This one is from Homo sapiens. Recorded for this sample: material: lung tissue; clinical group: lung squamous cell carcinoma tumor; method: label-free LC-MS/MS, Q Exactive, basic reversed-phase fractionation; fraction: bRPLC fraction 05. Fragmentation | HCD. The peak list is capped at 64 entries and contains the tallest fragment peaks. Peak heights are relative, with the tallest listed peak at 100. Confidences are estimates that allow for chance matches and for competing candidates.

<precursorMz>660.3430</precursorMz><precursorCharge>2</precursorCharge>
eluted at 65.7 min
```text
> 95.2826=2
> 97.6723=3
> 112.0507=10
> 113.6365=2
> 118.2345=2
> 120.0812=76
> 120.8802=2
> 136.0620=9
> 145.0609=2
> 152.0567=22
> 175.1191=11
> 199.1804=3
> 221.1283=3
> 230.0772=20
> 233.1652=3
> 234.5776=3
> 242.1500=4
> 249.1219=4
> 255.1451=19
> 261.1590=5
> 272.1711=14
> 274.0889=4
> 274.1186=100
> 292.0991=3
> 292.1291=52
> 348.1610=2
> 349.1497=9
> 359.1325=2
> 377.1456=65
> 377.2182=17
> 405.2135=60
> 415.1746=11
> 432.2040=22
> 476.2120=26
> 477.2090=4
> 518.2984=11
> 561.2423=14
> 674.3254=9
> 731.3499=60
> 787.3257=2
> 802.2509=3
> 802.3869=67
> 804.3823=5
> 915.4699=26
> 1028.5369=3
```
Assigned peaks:
175.12,y1
272.17,y2
432.20,y3
561.24,y4
674.33,y5
731.35,y6
802.39,y7
915.47,y8
145.06,b1
292.13,b2
405.21,b3
518.30,b4
255.15,y2-NH3
415.17,y3-NH3
274.12,b2-H2O
377.22,a3
233.17,FL-CO internal
242.15,LAG internal
261.16,FL internal
120.08,imm(F)
Candidate: (carb)-TFLLAGIEC(cam)PR
Match confidence: 0.99
Elemental formula: C58H94N16O17S | Monoisotopic mass: 1318.6704 Da | Share of listed intensity explained: 73% | Order not fixed by the main ion series: none